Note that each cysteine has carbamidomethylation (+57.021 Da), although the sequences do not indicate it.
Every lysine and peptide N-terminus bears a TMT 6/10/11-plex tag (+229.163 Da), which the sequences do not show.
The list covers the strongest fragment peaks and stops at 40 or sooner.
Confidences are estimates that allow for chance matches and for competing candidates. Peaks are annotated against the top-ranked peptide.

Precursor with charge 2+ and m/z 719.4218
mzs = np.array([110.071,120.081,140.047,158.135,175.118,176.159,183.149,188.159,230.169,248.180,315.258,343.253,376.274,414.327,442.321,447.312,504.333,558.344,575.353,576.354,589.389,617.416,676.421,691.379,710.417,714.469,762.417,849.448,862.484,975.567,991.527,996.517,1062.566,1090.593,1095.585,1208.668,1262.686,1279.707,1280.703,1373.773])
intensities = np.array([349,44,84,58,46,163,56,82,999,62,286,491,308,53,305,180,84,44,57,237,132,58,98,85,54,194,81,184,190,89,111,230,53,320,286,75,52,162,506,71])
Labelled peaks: 376.274 = y1, 447.312 = y2, 576.354 = y3, 691.379 = y4, 762.417 = y5, 849.448 = y6, 996.517 = y7, 1095.585 = y8, 343.253 = b1, 442.321 = b2, 589.389 = b3, 676.421 = b4, 862.484 = b6, 991.527 = b7, 1062.566 = b8, 558.344 = y3-H2O, 315.258 = a1, 414.327 = a2, 710.417 = parent-H2O++, 120.081 = imm(F), 230.169 = cleaved tag
Best candidate: IVFSADEAK, 99%
Elemental formula: C60[13C]8H110N12[15N]2O19 | Error: +0.7 ppm | Cleavages seen: 8 of 8 | Neutral mass: 1436.829 Da

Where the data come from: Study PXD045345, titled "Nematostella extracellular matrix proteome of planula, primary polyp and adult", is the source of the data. This sample is of Nematostella vectensis origin. Conditions of this sample: material: decellularized mesoglea (extracellular matrix). The protease used was trypsin. The experiment used Q Exactive as its mass spectrometer.